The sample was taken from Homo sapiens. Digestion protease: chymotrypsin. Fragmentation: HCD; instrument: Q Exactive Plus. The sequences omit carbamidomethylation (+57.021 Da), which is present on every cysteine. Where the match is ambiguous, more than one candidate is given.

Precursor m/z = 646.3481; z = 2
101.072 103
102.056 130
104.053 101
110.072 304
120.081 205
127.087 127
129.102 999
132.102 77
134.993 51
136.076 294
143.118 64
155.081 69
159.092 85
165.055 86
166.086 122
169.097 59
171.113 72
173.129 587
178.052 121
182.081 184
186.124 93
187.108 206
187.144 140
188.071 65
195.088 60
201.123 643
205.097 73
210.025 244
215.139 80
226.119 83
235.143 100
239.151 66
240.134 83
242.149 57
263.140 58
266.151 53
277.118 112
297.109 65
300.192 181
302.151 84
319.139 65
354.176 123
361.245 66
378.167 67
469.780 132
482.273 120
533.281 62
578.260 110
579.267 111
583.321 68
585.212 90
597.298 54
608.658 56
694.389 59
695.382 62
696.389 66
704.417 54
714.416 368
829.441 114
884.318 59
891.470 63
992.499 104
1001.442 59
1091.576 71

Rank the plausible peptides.
SLVYDPQQKTL, probability 99%

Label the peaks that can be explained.
imm. Q = 101.072; y1 = 132.102; imm. Y = 136.076; a2 = 173.129; b2 = 201.123; y2-H2O = 215.139; b3 = 300.192; internal-PQQ = 354.176; y3 = 361.245; internal-VYD = 378.167; internal-PQQK = 482.273; internal-PQQKT = 583.321; y6 = 714.416; y7 = 829.441; y8 = 992.499; y9 = 1091.576

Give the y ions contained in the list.
y1, y3, y6, y7, y8 and y9.